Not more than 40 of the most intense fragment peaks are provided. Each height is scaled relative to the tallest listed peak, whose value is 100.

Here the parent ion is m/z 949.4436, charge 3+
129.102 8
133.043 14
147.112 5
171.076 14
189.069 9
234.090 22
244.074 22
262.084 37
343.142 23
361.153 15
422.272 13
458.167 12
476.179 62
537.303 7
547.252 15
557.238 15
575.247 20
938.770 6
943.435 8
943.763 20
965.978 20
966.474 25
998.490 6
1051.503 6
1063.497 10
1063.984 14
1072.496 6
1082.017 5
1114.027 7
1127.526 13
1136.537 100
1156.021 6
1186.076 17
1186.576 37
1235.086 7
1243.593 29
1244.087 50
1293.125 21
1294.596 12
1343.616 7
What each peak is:
147.112: y1+
422.272: y3+
537.303: y4+
965.978: y16++
1136.537: y19++
1186.076: y20++
1243.593: y21++
1293.125: y22++
262.084: b2+
361.153: b3+
476.179: b4+
575.247: b5+
129.102: y1-H2O+
1127.526: y19-H2O++
244.074: b2-H2O+
343.142: b3-H2O+
458.167: b4-H2O+
557.238: b5-H2O+
133.043: a1+
234.090: a2+
547.252: a5+
943.435: parent-H2O+++
943.763: parent-NH3+++
966.474: y16++ 13C
1186.576: y20++ 13C
1244.087: y21++ 13C
Proposed sequence: C[Carbamidomethyl]TVDVPEDLREAC[Carbamidomethyl]ANENAHKDFKK, 0.90
Formula: C118H188N36O42S2; Calculated monoisotopic mass: 2845.3123 Da; Share of listed intensity explained: 85%; Backbone bonds with an ion: 8 of 23; Source protein: RNA-binding protein FXR1 (FXR1, P51114); Location: 129-152; Taxon: Homo sapiens; Neutral mass: 2845.309 Da; Residues the ladder does not order: C1-T2, P6-D8, L9-K20, F22-K23

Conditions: The origin of the sample is Homo sapiens. Experimental condition: extract: whole proteome; method: triplex SILAC (light/medium/heavy), basic reversed-phase fractionation, Q Exactive; silac mix: light lenalidomide 1 uM, medium lenalidomide 10 uM, heavy DMSO; fraction: 16. Digestion: trypsin. These are HCD spectra.